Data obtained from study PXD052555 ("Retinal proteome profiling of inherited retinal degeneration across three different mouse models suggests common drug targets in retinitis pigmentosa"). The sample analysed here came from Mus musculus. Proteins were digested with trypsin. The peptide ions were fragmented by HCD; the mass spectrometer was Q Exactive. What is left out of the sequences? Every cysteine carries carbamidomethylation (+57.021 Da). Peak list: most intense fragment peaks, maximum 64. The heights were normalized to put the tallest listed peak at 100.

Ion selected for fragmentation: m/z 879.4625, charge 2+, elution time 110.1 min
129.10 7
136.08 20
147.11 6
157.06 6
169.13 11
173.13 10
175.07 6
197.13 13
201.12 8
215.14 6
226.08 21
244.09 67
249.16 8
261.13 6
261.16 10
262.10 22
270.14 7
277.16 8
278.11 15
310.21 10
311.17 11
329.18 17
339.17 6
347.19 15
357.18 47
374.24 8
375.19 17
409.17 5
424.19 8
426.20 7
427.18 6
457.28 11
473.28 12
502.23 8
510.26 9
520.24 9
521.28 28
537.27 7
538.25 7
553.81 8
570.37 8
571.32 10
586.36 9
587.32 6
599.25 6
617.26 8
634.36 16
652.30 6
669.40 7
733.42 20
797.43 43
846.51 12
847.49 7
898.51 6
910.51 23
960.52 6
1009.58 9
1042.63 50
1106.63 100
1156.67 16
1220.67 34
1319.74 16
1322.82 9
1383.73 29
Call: SSSIYNPVIYIM(ox)LNK (prob. 0.99)
Calculated monoisotopic mass: 1756.9070 Da; Precursor mass error: +2.0 ppm; Backbone bonds with an ion: 13 of 14; Species: Mus musculus; Residues whose order the peaks leave open: none
Peaks accounted for:
mz,ion
129.10,y1-H2O
136.08,imm. Y
147.11,y1
157.06,b2-H2O
169.13,internal PV-CO
173.13,internal SI-CO
175.07,b2
197.13,internal PV
201.12,internal SI
244.09,b3-H2O
249.16,internal IY-CO
261.13,internal IM(ox)
261.16,y2
262.10,b3
277.16,internal IY
278.11,internal YN
310.21,internal PVI
311.17,internal NPV
347.19,a4
357.18,b4-H2O
374.24,y3
375.19,b4
424.19,internal YIM(ox)
457.28,y4-CH4SO
473.28,internal PVIY
510.26,a5
520.24,b5-H2O
521.28,y4
537.27,internal IYIM(ox)
538.25,b5
553.81,y9²⁺
586.36,internal PVIYI
634.36,y5
797.43,y6
846.51,y7-CH4SO
910.51,y7
1009.58,y8
1042.63,y9-CH4SO
1106.63,y9
1156.67,y10-CH4SO
1220.67,y10
1319.74,y11-CH4SO
1383.73,y11